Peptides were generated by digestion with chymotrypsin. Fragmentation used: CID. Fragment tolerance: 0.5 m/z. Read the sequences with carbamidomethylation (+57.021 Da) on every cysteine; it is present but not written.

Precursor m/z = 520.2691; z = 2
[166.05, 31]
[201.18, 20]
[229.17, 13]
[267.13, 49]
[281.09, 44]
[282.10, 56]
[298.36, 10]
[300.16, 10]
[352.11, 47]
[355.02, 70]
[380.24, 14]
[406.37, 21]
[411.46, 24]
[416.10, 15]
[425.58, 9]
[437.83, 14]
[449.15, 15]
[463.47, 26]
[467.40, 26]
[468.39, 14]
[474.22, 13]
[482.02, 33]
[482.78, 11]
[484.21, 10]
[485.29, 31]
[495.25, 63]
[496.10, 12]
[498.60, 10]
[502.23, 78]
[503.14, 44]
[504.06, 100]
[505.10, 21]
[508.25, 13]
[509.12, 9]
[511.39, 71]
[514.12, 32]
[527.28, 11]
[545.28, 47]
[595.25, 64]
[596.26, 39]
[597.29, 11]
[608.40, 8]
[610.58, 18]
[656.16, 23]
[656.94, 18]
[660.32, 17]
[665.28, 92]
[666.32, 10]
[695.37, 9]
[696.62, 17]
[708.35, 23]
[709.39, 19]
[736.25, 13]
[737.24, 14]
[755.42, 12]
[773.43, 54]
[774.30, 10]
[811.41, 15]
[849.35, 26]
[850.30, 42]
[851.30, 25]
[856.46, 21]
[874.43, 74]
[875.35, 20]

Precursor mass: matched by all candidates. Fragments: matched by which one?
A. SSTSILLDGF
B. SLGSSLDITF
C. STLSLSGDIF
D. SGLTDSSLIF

Which one? B, SLGSSLDITF. The matched b and y ions number 2 for A, 11 for B, 4 for C and 3 for D.

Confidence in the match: 99%
Peak labels: y1 at 166.05 | b2 at 201.18 | y2 at 267.13 | y3 at 380.24 | y4 at 495.25 | y4 iso1 at 496.10 | precursor-H2O 2+ at 511.39 | b6-H2O at 527.28 | b6 at 545.28 | y5 at 608.40 | b7 at 660.32 | y6 at 695.37 | b8-H2O at 755.42 | b8 at 773.43 | b8 iso1 at 774.30 | b9-H2O at 856.46 | b9 at 874.43 | b9 iso1 at 875.35